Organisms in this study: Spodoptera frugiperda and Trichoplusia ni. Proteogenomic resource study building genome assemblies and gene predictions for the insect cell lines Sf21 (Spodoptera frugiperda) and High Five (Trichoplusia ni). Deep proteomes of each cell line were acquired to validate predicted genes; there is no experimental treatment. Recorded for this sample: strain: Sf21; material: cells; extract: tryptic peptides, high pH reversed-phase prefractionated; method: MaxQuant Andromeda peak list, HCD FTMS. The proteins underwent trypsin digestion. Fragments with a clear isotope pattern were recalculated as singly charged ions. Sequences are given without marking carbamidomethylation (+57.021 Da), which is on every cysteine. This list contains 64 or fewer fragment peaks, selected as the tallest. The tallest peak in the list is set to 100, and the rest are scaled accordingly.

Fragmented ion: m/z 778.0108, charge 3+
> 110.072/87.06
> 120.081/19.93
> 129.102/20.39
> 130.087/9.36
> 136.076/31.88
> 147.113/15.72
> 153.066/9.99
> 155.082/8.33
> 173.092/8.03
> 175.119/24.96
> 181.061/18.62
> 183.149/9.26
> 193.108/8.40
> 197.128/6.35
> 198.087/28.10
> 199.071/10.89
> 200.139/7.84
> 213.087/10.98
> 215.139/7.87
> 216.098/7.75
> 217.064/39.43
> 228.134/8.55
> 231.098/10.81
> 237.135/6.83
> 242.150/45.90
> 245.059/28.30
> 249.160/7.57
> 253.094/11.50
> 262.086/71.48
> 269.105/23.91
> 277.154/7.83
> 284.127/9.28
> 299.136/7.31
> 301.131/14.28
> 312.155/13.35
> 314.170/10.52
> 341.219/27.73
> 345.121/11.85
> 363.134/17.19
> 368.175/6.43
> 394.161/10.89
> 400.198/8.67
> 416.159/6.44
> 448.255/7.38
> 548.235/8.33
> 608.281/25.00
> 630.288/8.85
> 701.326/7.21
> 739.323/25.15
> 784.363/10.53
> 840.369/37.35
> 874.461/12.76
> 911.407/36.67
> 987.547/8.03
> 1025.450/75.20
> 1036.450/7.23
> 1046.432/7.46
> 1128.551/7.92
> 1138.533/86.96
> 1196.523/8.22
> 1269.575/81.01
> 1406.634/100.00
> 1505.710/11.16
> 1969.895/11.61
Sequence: M(ox)NTATEYVHMLNATMCATTR
Confidence: 0.99
Molecular formula: C94H154N28O33S4; Monoisotopic mass: 2331.0116 Da; Matched intensity: 70%; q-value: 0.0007
Peak annotations: 1406.63 [y(12)+], 110.07 [imm. H], 1138.53 [y(10)+], 1269.58 [y(11)+], 1025.45 [y(9)+], 262.09 [b(2)+], 840.37 [y(7)+], 911.41 [y(8)+], 136.08 [imm. Y], 245.06 [b(2)-NH3+], 198.09 [b(2)-CH4SO+], 739.32 [y(6)+], 608.28 [y(5)+], 175.12 [y(1)+], 269.11 [HM internal], 363.13 [b(3)+], 345.12 [b(3)-H2O+], 1969.90 [y(17)+], 1505.71 [y(13)+], 213.09 [TE-H2O internal], 394.16 [TEY internal], 231.10 [TE internal], 400.20 [YVH internal], 228.13 [LN internal], 155.08 [TA-H2O internal], 173.09 [TA internal], 200.14 [LN-CO internal], 216.10 [NT internal], 1046.43 [b(9)-NH3+], 448.26 [y(4)+], 299.14 [b(3)-CH4SO+], 237.14 [VH internal], 416.16 [b(4)-H2O+], 368.18 [VHM internal]